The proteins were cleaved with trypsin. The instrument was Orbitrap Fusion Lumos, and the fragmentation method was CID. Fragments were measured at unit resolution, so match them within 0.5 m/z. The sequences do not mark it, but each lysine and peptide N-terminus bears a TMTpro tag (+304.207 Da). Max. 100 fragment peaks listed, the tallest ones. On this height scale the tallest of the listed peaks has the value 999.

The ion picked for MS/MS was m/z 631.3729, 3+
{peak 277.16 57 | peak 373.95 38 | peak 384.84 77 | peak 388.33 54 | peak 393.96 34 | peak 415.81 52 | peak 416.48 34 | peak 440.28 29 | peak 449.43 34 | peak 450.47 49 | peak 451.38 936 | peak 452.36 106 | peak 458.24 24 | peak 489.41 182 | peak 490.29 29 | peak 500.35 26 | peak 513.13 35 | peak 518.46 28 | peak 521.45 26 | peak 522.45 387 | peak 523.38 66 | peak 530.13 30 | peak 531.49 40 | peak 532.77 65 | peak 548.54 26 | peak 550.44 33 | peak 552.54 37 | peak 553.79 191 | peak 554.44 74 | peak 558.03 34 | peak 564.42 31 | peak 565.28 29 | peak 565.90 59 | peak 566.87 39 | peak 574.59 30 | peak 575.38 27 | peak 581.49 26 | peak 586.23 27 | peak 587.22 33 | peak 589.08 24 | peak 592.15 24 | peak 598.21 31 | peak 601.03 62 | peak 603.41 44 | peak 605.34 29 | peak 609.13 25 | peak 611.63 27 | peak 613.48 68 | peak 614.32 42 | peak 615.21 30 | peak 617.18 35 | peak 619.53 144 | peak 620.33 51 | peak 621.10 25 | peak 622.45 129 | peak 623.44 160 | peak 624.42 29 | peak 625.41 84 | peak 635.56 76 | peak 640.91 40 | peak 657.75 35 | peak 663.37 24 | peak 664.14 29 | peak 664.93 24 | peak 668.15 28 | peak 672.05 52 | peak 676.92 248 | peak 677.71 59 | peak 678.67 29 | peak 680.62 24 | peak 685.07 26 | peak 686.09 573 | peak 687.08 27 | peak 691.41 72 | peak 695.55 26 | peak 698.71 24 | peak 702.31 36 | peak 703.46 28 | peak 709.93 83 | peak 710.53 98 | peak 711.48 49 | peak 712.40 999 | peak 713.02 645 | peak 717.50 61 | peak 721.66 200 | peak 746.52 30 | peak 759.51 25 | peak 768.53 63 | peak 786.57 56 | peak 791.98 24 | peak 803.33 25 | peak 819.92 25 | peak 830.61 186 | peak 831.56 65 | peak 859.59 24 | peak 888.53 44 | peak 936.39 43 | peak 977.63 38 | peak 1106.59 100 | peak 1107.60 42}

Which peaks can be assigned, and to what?
b10-H2O^2+ at 712.40; y1 at 451.38; b9^2+ at 686.09; y2 at 522.45; b9-H2O^2+ at 676.92; b10^2+ at 721.66; b7^2+ at 553.79; b5 at 830.61; b6^2+ at 489.41; y3 at 623.44; y1 M+1 at 452.36; b7 at 1106.59; p-H2O^3+ at 625.41; y2 M+1 at 523.38; b5 M+1 at 831.56; y4-H2O at 768.53; b4 at 717.50; y4 at 786.57; b7 M+1 at 1107.60; b2 at 531.49; b6 at 977.63; y3 M+1 at 624.42

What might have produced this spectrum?
1. IIADIFEYTAK (high)

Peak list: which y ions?
y1, y2, y3 and y4.

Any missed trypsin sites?
No site was missed.

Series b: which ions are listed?
b2, b4, b5, b6, b7, b9 and b10.